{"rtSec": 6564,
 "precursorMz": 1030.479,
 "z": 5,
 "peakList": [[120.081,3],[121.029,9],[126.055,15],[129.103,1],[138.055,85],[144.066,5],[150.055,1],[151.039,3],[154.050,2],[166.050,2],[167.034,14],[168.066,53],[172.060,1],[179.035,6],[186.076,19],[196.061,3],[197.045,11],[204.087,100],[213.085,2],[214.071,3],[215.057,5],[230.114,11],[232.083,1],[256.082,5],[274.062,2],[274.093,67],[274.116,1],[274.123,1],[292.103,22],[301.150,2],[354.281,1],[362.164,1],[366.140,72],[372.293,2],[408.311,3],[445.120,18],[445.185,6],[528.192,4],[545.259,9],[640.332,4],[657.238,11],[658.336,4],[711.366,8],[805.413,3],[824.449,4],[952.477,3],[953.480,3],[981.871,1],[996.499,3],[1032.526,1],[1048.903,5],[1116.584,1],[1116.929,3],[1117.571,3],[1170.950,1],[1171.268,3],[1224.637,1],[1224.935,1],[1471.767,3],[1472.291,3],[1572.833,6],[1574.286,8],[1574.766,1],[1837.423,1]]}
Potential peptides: not identified

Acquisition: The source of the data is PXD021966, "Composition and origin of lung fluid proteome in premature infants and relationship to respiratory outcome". The sample was obtained from Homo sapiens. Sample details: material: blood plasma; clinical group: intubated premature infant with lung injury. The proteins were cleaved with trypsin. Acquired on Q Exactive with HCD.